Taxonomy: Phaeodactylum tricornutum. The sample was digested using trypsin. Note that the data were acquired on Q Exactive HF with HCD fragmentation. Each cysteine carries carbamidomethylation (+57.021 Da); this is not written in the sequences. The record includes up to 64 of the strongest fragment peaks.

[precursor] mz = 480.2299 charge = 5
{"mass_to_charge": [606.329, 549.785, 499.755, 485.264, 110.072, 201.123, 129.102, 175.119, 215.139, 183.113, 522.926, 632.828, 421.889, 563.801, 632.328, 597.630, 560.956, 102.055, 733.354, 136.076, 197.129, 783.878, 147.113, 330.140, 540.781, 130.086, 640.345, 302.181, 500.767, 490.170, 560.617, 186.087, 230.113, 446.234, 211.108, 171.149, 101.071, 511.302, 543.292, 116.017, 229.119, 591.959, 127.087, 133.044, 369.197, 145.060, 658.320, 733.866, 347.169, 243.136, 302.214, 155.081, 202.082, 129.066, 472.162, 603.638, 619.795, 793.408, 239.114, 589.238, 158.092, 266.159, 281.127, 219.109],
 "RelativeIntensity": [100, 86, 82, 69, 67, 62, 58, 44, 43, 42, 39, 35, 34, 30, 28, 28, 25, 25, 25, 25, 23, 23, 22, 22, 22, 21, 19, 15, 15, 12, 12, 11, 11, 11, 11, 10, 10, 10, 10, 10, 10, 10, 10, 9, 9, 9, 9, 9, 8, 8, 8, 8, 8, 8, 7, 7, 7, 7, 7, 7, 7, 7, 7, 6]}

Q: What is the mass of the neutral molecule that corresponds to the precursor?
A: A neutral mass of 2396.113 Da follows from (m/z − 1.00728) × 5.

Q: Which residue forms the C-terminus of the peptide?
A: Arginine (R).

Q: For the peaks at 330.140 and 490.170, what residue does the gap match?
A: Here the gap is 160.030, a match for cysteine (C) with carbamidomethylation with its residue mass of 160.031.

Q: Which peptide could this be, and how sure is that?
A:
1. SGGQCVELTSDHKPSRPDEAAR | almost certain

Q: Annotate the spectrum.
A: 101.07 -> imm(Q) | 102.06 -> imm(E) | 110.07 -> imm(H) | 133.04 -> imm(C(cam)) | 145.06 -> b2 | 158.09 -> y1-NH3 | 175.12 -> y1 | 202.08 -> b3 | 330.14 -> b4 | 421.89 -> y11^3+ | 446.23 -> y4 | 472.16 -> b5-H2O | 490.17 -> b5 | 499.76 -> y9^2+ | 522.93 -> y14^3+ | 560.62 -> y15^3+ | 563.80 -> y10^2+ | 589.24 -> b6 | 603.64 -> y16^3+ | 632.33 -> y11^2+ | 632.83 -> y11^2+ iso1 | 658.32 -> y6 | 733.35 -> y13^2+ | 783.88 -> y14^2+

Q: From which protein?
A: PPM-type phosphatase domain-containing protein (PTTT1_LOCUS54540, A0A8J9T827), residues 198 to 219.

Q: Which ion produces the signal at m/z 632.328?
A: The m/z 632.328 peak is y11^2+, meaning the last 11 residues (HKPSRPDEAAR), charge 2+.